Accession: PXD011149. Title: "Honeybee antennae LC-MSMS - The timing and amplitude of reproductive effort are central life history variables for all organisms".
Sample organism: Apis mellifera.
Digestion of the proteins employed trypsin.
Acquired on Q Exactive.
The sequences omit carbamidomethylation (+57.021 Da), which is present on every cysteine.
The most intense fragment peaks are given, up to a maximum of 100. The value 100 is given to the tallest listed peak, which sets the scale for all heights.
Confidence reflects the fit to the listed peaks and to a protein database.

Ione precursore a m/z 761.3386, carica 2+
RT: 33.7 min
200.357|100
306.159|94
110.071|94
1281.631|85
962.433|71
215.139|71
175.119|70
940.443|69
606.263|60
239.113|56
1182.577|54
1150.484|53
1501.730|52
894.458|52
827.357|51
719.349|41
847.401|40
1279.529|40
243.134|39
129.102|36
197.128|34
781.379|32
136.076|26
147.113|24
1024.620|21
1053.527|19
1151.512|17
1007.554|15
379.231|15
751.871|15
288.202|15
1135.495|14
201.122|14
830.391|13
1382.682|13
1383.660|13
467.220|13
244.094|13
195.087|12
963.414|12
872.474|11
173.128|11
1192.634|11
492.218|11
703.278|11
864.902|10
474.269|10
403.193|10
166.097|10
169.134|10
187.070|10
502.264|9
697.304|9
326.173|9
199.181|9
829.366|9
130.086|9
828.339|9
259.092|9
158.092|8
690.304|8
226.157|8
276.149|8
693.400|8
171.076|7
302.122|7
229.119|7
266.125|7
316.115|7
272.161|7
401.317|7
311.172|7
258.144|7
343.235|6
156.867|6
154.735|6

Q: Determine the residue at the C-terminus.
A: Arginine, symbol R.

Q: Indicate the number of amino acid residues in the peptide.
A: Number of residues: 13.

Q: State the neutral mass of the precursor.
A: 1520.663 Da, which is the difference m/z − 1.00728 multiplied by 2.

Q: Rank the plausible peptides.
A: IEEGMDQINADMR
Probability: 99%

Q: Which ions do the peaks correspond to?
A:
- 306.159: y2
- 962.433: y8
- 215.139: a2
- 175.119: y1
- 606.263: y5
- 1150.484: y10
- 719.349: y6
- 847.401: y7
- 1279.529: y11
- 243.134: b2
- 830.391: y7-NH3
- 492.218: y4
- 158.092: y1-NH3
- 316.115: int EEG

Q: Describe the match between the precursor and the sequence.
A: Calculated m/z 761.3372 implies an error of +1.8 ppm.

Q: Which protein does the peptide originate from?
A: Synaptosomal-associated protein (LOC411114, A0A7M7GVB5), residues 68 to 80.

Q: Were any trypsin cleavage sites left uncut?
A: Count: 0.

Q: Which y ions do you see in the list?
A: y1, y2, y4, y5, y6, y7, y8, y10 and y11.